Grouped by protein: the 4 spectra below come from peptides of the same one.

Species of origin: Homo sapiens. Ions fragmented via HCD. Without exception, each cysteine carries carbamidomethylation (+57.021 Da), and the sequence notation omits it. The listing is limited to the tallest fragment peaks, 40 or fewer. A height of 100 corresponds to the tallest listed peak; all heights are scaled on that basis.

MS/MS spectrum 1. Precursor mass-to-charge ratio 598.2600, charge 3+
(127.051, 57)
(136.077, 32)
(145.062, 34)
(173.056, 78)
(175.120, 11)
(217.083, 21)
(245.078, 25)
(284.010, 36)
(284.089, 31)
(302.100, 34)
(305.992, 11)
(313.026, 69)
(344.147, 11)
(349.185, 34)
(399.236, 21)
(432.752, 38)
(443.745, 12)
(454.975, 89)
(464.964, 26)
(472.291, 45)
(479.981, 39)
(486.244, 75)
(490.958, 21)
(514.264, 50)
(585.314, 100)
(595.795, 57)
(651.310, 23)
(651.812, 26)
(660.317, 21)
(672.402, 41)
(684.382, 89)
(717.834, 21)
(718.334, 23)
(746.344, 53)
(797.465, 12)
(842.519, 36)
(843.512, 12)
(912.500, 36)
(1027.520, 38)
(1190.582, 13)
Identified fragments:
136.077  immonium Y
145.062  a2
173.056  b2
175.120  y1
217.083  DE-CO internal
245.078  DE internal
284.089  b3-H2O
302.100  b3
344.147  DDI internal
349.185  y3
399.236  y7^2
486.244  y4
514.264  y9^2
585.314  y5
595.795  y10^2
651.310  y11-H2O^2
651.812  y11-H2O^2 M+1
660.317  y11^2
684.382  y6
717.834  y12^2
718.334  y12^2 M+1
746.344  y13^2
797.465  y7
912.500  y8
1027.520  y9
1190.582  y10
Interpretation: GDEGDEYDDIVVHSSR 99%

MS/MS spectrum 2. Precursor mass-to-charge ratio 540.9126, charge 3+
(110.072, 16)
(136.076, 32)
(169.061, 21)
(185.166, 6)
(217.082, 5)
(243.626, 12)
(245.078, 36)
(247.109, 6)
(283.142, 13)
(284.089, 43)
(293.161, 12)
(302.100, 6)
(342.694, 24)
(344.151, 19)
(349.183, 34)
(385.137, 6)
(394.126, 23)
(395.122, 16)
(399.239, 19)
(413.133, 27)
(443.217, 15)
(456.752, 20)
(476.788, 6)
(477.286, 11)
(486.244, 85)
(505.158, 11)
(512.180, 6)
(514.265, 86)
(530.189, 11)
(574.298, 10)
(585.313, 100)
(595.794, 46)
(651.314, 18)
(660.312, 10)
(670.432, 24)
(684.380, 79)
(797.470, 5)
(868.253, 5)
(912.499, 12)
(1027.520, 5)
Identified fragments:
110.072  immonium H
136.076  immonium Y
169.061  b2-H2O
217.082  DE-CO internal
243.626  y4^2
245.078  DE internal
284.089  b3-H2O
293.161  y5^2
302.100  b3
342.694  y6^2
349.183  y3
394.126  YDD internal
399.239  y7^2
413.133  b4-H2O
443.217  DDIV internal
456.752  y8^2
486.244  y4
514.265  y9^2
585.313  y5
595.794  y10^2
651.314  y11-H2O^2
660.312  y11^2
684.380  y6
797.470  y7
912.499  y8
1027.520  y9
Interpretation: EGDEYDDIVVHSSR 99%

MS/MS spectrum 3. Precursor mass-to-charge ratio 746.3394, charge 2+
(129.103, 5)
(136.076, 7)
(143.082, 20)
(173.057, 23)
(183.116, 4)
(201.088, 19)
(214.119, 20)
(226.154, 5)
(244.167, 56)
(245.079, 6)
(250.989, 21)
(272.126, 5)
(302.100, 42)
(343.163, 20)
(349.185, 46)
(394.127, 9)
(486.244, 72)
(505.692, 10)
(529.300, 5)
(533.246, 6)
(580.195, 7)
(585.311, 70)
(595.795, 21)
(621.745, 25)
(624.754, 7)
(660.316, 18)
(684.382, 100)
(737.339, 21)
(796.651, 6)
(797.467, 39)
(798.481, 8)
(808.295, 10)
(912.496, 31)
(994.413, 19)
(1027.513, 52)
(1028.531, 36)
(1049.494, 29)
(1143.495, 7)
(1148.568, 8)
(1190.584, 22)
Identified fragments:
136.076  immonium Y
173.057  b2
245.079  DE internal
302.100  b3
349.185  y3
394.127  YDD internal
486.244  y4
580.195  b5
585.311  y5
595.795  y10^2
660.316  y11^2
684.382  y6
737.339  p-H2O^2
797.467  y7
808.295  b7
912.496  y8
1027.513  y9
1143.495  b10
1190.584  y10
Interpretation: GDEYDDIVVHSSR 90%

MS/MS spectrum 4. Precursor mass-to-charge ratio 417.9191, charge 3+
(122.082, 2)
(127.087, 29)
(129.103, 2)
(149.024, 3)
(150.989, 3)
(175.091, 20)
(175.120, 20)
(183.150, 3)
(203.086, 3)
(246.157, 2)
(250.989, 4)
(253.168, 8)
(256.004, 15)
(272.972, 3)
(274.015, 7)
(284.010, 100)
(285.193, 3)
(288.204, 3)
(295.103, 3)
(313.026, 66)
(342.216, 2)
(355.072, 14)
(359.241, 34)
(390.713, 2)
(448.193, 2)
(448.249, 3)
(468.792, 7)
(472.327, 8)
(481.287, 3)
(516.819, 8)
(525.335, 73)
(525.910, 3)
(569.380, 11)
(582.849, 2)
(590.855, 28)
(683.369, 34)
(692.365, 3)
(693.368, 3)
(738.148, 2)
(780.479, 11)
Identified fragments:
175.091  a2
175.120  y1
203.086  b2
246.157  y2
285.193  y5^2
342.216  y6^2
359.241  y3
390.713  b7^2
468.792  y8^2
472.327  y4
481.287  LRPN internal
516.819  y9-NH3^2
525.335  y9^2
569.380  y5
590.855  y10^2
683.369  b6
780.479  y7
Interpretation: AMLRPNPILAR 99%

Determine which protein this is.
NF-kappa-B inhibitor beta (NFKBIB, Q15653).

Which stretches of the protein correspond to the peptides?
AMLRPNPILAR (281-291), GDEGDEYDDIVVHSSR (320-335), EGDEYDDIVVHSSR (322-335), GDEYDDIVVHSSR (323-335).

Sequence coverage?
A total of 27 of 356 residues (8%).